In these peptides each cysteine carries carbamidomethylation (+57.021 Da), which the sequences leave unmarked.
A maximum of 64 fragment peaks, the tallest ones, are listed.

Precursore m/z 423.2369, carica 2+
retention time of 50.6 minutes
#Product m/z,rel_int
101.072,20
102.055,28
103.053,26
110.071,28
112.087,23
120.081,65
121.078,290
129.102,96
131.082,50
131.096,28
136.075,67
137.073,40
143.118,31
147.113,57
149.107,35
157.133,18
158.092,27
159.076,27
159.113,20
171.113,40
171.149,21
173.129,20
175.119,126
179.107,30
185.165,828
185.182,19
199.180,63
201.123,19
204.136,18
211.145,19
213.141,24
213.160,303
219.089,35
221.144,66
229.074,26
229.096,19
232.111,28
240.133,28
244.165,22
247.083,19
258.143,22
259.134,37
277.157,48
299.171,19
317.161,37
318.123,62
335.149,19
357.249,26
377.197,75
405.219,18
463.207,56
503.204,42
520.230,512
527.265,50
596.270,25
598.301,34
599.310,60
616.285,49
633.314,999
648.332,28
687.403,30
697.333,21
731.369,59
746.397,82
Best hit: VIIGQCR
Probability: 0.99
Mods: only the fixed ones; Elemental formula: C35H64N12O10S; Calculated mass: 844.4589 Da; Explained intensity: 63%; Bond coverage: 6 of 6; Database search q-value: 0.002
Matched peaks: y1 175.12 | y2 335.15 | y3 463.21 | y4 520.23 | y5 633.31 | y5(2+) 317.16 | y6 746.40 | b2 213.16 | y1-17 158.09 | y2-17 318.12 | y4-17 503.20 | y5-17 616.29 | a2 185.17 | IG-28 internal 143.12 | IG internal 171.11 | IGQ internal 299.17 | immonium Q 101.07 | immonium R-17 112.09

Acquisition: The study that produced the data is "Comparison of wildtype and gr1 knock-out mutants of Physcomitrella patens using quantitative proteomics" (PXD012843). Sample origin: Physcomitrium patens. The digesting enzyme was trypsin. Precursors were fragmented using HCD; instrument: Q Exactive.